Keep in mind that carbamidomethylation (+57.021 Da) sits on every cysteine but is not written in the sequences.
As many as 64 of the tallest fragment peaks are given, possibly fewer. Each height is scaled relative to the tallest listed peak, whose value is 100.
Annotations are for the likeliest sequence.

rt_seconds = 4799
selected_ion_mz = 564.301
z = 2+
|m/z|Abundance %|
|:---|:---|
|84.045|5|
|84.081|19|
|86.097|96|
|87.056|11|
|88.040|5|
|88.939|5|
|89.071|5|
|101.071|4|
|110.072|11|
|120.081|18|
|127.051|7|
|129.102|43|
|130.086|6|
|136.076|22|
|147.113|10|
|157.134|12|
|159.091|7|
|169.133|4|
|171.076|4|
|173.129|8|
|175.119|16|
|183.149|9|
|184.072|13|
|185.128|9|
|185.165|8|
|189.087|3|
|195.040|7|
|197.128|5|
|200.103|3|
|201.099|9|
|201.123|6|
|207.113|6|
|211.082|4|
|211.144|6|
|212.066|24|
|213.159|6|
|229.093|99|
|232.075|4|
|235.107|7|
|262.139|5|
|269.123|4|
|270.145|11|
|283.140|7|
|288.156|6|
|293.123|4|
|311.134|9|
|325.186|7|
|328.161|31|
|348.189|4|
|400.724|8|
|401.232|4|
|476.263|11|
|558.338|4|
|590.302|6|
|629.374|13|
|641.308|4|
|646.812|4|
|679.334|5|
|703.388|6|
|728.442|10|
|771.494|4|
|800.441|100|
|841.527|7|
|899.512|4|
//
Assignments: 175.119 [y1 +R] | 476.263 [y4 +PFG] | 590.302 [y5 +N] | 703.388 [y6 +L] | 800.441 [y7 +P] | 400.724 [y7++] | 899.512 [y8 +V] | 229.093 [b2 +NN] | 328.161 [b3 +V] | 211.082 [b2-H2O] | 212.066 [b2-NH3] | 311.134 [b3-NH3] | 87.056 [a1] | 201.099 [a2] | 169.133 [internal VP-CO] | 183.149 [internal PL-CO] | 197.128 [internal VP] | 211.144 [internal PL] | 325.186 [internal PLN] | 86.097 [L/I immonium] | 120.081 [F immonium]
Match: NNVPLNPFGR
Confidence in the match: 99%
Alternatives: none close
Theoretical neutral mass: 1126.5883 Da
Matched intensity: 59%
Bond coverage: 6 of 9
From protein: Nudix hydrolase domain-containing protein (NEMVEDRAFT_v1g136849, A7SXK7)
Location: 89-98
Species: Nematostella vectensis
Precursor neutral mass: 1126.587 Da
Order not shown by the fragments: P7-G9

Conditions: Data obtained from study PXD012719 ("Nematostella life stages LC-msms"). This sample is of Nematostella vectensis origin. The protease here was trypsin. MS/MS on Q Exactive, fragmentation by HCD.